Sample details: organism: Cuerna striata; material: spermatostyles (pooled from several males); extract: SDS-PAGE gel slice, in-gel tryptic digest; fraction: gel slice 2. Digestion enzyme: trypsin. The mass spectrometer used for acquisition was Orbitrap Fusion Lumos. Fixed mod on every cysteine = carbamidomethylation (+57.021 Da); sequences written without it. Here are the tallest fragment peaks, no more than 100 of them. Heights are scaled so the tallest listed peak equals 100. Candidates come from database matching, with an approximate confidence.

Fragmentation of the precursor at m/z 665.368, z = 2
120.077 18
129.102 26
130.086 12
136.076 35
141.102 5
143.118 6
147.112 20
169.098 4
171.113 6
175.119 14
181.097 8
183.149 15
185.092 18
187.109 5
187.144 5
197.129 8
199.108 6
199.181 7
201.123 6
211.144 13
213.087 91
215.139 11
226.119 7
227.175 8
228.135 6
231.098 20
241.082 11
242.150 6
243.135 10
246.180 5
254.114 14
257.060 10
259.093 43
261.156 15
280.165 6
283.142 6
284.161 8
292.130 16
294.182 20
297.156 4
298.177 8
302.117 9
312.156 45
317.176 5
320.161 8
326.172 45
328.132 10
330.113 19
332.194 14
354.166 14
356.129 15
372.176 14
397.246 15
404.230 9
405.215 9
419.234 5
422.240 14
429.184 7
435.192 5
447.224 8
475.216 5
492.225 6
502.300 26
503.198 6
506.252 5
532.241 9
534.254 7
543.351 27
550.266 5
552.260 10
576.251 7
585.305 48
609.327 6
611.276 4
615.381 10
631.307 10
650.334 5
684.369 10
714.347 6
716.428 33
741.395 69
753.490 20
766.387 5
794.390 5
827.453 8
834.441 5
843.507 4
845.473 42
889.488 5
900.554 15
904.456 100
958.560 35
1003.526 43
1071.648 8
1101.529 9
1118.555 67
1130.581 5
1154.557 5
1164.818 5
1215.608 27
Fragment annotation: y1 at 147.11, y2 at 261.16, y3 at 332.19, y5 at 502.30, y6 at 615.38, y7 at 716.43, y8 at 845.47, y9 at 958.56, y10 at 1071.65, b2 at 259.09, b3 at 372.18, y1-H2O at 129.10, y1-NH3 at 130.09, y8-H2O at 827.45, b2-H2O at 241.08, b3-H2O at 354.17, a2 at 231.10, int(GLA) at 242.15
ID: EEILQ(+0.98)TIGLANK - 99%
Cleavages seen: 9 of 11
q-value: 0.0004
Source protein: Dynein heavy chain tail domain-containing protein (g.7483, A0A1B6F4I7)
Observed mass: 1328.721 Da
Order not shown by the fragments: G8-L9